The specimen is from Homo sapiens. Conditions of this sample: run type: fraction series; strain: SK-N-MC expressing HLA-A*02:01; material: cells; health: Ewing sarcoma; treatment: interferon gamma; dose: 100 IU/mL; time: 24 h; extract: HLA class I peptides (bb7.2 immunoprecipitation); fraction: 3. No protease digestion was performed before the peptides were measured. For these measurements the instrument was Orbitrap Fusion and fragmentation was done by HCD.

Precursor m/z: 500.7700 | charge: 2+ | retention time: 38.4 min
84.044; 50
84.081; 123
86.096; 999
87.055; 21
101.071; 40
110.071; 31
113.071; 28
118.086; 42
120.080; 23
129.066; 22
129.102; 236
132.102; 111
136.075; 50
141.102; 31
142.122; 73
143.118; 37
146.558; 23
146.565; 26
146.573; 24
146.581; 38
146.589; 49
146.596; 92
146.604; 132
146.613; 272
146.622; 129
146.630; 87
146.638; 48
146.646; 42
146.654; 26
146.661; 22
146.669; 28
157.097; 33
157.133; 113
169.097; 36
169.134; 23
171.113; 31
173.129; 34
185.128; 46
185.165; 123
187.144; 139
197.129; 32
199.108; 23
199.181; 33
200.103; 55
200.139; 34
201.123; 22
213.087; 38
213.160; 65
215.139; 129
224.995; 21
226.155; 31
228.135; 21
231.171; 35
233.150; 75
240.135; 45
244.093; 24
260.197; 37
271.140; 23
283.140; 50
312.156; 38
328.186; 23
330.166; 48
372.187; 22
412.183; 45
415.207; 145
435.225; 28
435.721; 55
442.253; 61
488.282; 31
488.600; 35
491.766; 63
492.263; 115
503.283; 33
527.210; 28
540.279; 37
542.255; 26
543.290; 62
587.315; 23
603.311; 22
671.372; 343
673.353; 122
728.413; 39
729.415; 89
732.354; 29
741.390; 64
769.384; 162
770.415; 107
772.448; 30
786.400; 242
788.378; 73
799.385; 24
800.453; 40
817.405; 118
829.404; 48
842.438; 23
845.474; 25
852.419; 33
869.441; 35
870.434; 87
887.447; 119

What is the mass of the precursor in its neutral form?
Taking the proton mass 1.00728 off the m/z and then multiplying by 2 gives 999.525 Da.

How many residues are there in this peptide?
9 residues.

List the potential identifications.
ITDPANEKL
Certainty: 0.99

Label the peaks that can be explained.
immonium E-H2O (84.04), immonium K-NH3 (84.08), immonium L/I (86.10), immonium N (87.06), y(1)+ (132.10), internal PA-CO (141.10), internal PA (169.10), a(2)+ (187.14), b(2)-H2O+ (197.13), internal DP (213.09), b(2)+ (215.14), internal NE (244.09), y(2)+ (260.20), internal PAN (283.14), b(3)-H2O+ (312.16), b(3)+ (330.17), internal NEK (372.19), internal PANE (412.18), b(8)++ (435.23), precursor-H2O++ (491.77), y(4)+ (503.28), internal PANEK (540.28), y(6)+ (671.37), y(7)+ (786.40), b(8)+ (869.44), y(8)+ (887.45)

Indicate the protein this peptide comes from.
Rap1 GTPase-GDP dissociation stimulator 1 (RAP1GDS1, P52306), residues 146 to 154.

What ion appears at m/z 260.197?
m/z 260.197 is y(2)+: the last 2 residues (KL), charge 1+.

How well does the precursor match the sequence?
m/z calculated: 500.7691. Resulting error: +1.8 ppm.